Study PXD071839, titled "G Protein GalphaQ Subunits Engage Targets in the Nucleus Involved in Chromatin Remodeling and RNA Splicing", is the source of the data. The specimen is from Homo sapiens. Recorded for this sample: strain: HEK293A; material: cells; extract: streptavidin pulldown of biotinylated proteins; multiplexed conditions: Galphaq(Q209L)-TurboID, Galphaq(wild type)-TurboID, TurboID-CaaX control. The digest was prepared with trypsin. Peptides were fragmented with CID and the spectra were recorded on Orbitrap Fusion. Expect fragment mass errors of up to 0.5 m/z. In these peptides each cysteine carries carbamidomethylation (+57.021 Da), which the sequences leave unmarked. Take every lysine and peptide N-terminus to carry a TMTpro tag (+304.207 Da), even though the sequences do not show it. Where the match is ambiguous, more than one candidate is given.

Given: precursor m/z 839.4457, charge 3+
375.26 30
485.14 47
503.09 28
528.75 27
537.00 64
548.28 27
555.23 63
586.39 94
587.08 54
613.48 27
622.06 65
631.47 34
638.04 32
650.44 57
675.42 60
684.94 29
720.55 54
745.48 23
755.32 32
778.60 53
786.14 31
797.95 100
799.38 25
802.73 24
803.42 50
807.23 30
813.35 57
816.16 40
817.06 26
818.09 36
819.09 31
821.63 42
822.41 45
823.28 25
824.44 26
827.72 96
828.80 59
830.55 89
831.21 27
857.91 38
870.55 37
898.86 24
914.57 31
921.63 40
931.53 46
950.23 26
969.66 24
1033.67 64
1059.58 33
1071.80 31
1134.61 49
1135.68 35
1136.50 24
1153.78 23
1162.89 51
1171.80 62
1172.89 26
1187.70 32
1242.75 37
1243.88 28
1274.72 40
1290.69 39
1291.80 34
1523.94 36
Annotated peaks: y3+ at 375.26, b3-H2O+ at 613.48, b3+ at 631.47, y12++ at 638.04, b10++ at 650.44, y6+ at 675.42, b11-H2O++ at 684.94, b12-H2O++ at 720.55, b4+ at 745.48, y7+ at 803.42, b14++ at 857.91, b15++ at 921.63, y8+ at 931.53, b16++ at 950.23, y9+ at 1059.58, b18++ at 1071.80, b8-H2O+ at 1153.78, b20-H2O++ at 1162.89, b20++ or b8+ at 1171.80, b9+ at 1242.75, b9+ isotope at 1243.88, y12+ at 1274.72
Match: NLVNAQQVAGSAQQQGDQSIR
Assignment confidence: confident, 99%
Matched intensity: 32%
Species: Homo sapiens
Observed mass: 2515.315 Da
Order taken from the database: N1-V3, A5-A9, S11-A12, D17-Q18, S19-R21